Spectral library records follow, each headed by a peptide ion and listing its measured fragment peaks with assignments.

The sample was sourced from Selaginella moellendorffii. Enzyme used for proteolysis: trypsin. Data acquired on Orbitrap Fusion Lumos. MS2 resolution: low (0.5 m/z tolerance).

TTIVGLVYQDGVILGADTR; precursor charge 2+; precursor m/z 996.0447
519.42 392 y_5
632.48 469 y_6
633.55 174 y_6 13C
648.58 129
666.67 210 b_7-H2O
684.61 145 b_7
745.60 680 y_7
746.52 252 y_7 13C
838.65 278 y_16++
866.55 222
901.67 304 y_9
902.76 164 y_9 13C
905.87 136
925.18 150
936.35 130
937.90 132
942.69 129
952.87 204
957.74 140 b_9-H2O
958.67 151 b_9-NH3
961.08 202
962.43 154
964.84 156
965.69 136
967.34 154
969.39 231
972.46 160
974.22 169
975.89 323 b_9
976.72 419
977.49 128
978.63 614
979.35 348
980.36 601
981.23 712
982.54 945
983.26 693
984.37 223
985.32 194
1016.77 451 y_10
1017.83 212 y_10 13C
1054.27 165
1090.89 233 b_10
1115.23 209
1144.84 425 y_11
1145.85 313 y_11 13C
1147.91 140 b_11
1212.16 130
1228.93 142 b_12-H2O
1229.96 135 b_12-H2O 13C
1246.93 398 b_12
1247.89 233 b_12 13C
1307.88 999 y_12
1308.91 648 y_12 13C
1310.15 227
1360.00 429 b_13
1361.00 291 b_13 13C
1364.22 422
1365.00 328
1406.96 402 y_13
1408.05 304 y_13 13C
1473.07 256 b_14
1474.19 259 b_14 13C
1578.17 175
P(correct): 0.99

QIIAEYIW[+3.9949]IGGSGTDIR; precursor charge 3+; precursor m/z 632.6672
288.27 63 y_2
438.54 85 y_9++
505.42 61
511.31 91 b_8++
532.48 70
533.59 108 y_10++
545.06 68
546.89 55
555.56 104 b_5
556.45 79
557.91 57
558.88 119
559.56 61
561.48 193 y_5
568.10 633 b_9++
593.49 62
594.59 75
596.54 102 b_10++
597.69 163
602.15 58
611.14 168
612.09 56
614.56 233
615.33 99
616.26 102
617.21 89
618.47 128
619.45 142
620.94 878
621.96 60
622.86 82
623.85 559
643.55 72
648.57 99 y_6
659.60 74 b_12-H2O++
663.63 57
668.69 78 b_12++
688.25 61
696.24 58
696.85 74
705.48 338 y_7
706.62 309
707.55 105
718.60 108 b_6
730.67 54
737.12 66
742.97 57
743.79 57
744.63 138
745.57 79
747.53 145 b_14++
748.93 72
762.55 999 y_8
763.53 367 y_8 13C
781.75 84
813.54 73 b_7-H2O
814.48 113
819.19 80
831.63 329 b_7
832.62 154 b_7 13C
875.70 102 y_9
1003.75 79 b_8-H2O
1021.74 270 b_8
1022.82 146 b_8 13C
P(correct): 0.90